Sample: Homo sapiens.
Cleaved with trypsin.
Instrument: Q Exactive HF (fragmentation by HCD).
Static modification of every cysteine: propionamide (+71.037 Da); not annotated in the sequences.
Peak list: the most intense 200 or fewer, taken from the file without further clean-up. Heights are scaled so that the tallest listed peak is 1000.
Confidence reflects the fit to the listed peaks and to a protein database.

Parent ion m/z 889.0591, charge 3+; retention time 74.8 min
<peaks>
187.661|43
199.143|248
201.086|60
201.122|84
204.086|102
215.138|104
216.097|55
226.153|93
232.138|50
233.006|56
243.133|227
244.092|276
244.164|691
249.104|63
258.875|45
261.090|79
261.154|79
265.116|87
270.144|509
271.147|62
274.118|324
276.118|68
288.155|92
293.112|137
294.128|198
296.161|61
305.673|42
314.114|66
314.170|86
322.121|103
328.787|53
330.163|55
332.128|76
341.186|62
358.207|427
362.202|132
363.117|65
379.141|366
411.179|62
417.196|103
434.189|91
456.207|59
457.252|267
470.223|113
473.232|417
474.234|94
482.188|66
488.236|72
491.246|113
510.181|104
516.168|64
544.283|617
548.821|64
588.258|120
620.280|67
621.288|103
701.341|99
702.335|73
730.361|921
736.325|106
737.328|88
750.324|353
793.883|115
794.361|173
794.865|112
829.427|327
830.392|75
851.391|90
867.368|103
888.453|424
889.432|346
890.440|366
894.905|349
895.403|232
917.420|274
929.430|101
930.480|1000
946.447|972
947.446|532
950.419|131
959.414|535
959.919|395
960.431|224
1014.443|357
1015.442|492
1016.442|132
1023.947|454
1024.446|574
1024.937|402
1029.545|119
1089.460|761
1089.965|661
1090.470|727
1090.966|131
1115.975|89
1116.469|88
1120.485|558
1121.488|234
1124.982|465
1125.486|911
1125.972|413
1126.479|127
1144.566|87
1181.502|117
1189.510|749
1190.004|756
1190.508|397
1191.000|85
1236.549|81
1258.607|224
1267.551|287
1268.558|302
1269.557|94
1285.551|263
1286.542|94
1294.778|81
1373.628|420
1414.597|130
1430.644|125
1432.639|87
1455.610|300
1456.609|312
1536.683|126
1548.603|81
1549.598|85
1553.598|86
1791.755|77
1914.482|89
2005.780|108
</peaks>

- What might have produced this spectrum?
  SSIEAMEESDRPCEISEIDDNPK (prob. 99%)

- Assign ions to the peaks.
  y2 244.164; y3 358.207; y4 473.232; y5 588.258; y6 701.341; y7 830.392; y8 917.420; y12 1430.644; y13++ 793.883; y14++ 851.391; y15++ 894.905; y16++ 959.414; y17++ 1023.947; y18++ 1089.460; y19++ 1124.982; y20++ 1189.510; b3 288.155; b4 417.196; b5 488.236; y2-H2O 226.153; y3-NH3 341.186; y4-NH3 456.207; y16-H2O++ 950.419; y17-NH3++ 1015.442; y19-H2O++ 1115.975; b3-H2O 270.144; b5-H2O 470.223; int. IEA-H2O 296.161; int. EAM-H2O 314.114; int. IEA 314.170; int. SIE 330.163; int. EAM 332.128; b3-H2O isotope 271.147; y4 isotope 474.234; y15++ isotope 895.403; y16++ isotope 959.919; y17++ isotope 1024.446; y18++ isotope 1089.965; y18++ 2nd isotope 1090.470; y18++ 3rd isotope 1090.966; y19-H2O++ isotope 1116.469; y19++ isotope 1125.486; y20++ isotope 1190.004; y20++ 2nd isotope 1190.508; y20++ 3rd isotope 1191.000

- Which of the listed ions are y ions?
  y2, y3, y4, y5, y6, y7, y8, y12, y13, y14, y15, y16, y17, y18, y19 and y20.

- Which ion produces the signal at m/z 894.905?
  m/z 894.905: y15++, the last 15 residues (SDRPCEISEIDDNPK), charge 2+.